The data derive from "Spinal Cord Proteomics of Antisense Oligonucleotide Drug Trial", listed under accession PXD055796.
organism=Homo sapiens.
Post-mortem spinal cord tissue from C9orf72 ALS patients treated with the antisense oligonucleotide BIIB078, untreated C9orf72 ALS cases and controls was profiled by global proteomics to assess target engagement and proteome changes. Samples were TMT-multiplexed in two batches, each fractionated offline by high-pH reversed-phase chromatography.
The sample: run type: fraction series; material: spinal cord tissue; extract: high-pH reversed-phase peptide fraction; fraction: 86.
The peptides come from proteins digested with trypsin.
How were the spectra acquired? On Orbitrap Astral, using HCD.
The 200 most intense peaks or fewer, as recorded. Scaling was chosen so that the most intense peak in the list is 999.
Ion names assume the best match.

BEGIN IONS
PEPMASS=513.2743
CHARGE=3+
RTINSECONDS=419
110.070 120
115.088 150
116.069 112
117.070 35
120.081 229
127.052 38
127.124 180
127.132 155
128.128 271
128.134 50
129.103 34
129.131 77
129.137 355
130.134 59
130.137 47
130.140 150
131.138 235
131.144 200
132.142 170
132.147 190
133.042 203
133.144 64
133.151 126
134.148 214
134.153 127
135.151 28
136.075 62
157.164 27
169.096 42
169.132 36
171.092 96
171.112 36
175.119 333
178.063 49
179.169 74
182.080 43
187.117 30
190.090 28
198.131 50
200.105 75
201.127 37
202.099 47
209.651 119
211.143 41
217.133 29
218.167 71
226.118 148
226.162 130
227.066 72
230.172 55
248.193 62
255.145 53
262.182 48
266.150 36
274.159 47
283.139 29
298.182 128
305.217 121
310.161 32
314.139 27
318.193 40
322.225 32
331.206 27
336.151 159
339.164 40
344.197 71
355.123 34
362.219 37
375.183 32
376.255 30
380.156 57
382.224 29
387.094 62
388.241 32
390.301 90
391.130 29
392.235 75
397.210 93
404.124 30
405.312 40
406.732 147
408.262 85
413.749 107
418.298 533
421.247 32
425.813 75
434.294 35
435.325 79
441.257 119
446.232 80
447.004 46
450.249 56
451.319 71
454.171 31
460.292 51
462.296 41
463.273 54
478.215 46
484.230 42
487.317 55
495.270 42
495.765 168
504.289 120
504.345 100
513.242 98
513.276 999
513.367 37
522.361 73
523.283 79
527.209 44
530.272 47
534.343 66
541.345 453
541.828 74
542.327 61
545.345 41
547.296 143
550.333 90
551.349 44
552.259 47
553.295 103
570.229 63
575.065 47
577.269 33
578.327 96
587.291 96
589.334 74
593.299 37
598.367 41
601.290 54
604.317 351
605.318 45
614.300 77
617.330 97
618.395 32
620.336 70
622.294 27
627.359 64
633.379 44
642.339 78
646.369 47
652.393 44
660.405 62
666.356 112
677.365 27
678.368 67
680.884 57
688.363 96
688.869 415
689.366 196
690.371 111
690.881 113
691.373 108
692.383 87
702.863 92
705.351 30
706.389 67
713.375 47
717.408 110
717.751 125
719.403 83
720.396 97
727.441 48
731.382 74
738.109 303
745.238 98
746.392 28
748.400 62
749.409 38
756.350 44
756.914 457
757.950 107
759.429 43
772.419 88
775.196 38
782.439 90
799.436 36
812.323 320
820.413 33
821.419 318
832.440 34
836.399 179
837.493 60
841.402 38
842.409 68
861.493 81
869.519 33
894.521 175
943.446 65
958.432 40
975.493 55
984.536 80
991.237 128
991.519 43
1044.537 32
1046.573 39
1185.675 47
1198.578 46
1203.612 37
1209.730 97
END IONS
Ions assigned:
- 120.081: imm(F)
- 127.124: reporter ion
- 127.132: reporter ion
- 128.128: reporter ion
- 128.134: reporter ion
- 129.131: reporter ion
- 129.137: reporter ion
- 130.134: reporter ion
- 130.137: reporter ion
- 130.140: reporter ion
- 131.138: reporter ion
- 131.144: reporter ion
- 132.142: reporter ion
- 132.147: reporter ion
- 133.042: imm(C(cam))
- 133.144: reporter ion
- 133.151: reporter ion
- 134.148: reporter ion
- 134.153: reporter ion
- 135.151: reporter ion
- 175.119: y1
- 226.118: internal PGA
- 283.139: internal GPGA
- 305.217: intact tag
- 390.301: a1
- 404.124: internal C[Carbamidomethyl]QD
- 418.298: b1
- 450.249: y4
- 513.276: precursor³⁺
- 530.272: y5-NH3
- 547.296: y5
- 550.333: a2
- 552.259: y10-NH3²⁺
- 578.327: b2
- 587.291: y6-NH3
- 604.317: y6
- 605.318: y6 13C
- 706.389: b3
- 717.408: y7
- 821.419: b4
- 832.440: y8
- 943.446: y9-NH3
- 991.519: b6
Candidates:
1. [TMTpro]-LC[Carbamidomethyl]QDLGPGAFR - 0.99
Precursor mass error: -2.1 ppm; Explained intensity: 37%; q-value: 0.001; Organism: Homo sapiens; Measured neutral mass: 1536.801 Da; Order not fixed by the main ion series: G8-F10